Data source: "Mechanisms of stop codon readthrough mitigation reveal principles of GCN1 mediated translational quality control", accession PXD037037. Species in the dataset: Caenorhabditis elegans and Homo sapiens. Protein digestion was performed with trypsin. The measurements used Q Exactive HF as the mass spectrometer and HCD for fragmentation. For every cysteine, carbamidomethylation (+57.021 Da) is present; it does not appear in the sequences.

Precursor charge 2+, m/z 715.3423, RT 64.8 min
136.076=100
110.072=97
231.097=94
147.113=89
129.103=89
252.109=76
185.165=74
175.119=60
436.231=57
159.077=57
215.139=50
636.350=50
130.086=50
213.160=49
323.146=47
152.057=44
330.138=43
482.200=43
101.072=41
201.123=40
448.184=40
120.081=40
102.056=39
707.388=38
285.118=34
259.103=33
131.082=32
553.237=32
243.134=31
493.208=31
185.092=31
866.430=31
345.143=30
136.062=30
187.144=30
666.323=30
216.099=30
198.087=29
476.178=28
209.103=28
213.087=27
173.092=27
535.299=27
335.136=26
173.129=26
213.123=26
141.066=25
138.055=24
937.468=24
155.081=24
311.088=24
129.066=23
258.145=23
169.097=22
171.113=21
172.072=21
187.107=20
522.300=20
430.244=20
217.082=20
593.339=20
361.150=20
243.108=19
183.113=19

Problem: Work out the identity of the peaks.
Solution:
- imm. Y, 136.08
- imm. H, 110.07
- y2, 231.10
- internal IAHN, 436.23
- b2, 159.08
- internal AHN, 323.15
- b4, 330.14
- y4, 482.20
- internal SGN, 259.10
- a2, 131.08
- y5, 553.24
- b5, 493.21
- y8, 866.43
- y3, 345.14
- y6, 666.32
- b3, 216.10
- b3-18, 198.09
- b5-17, 476.18
- y2-18, 213.09
- internal GNY, 335.14
- b2-18, 141.07
- y9, 937.47

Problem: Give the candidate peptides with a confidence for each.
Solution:
  ASGNYATVIAHNPD (prob. 0.99)

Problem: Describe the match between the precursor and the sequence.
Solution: Computed m/z 715.3390, giving +4.7 ppm error.

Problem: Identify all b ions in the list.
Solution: b2, b3, b4 and b5.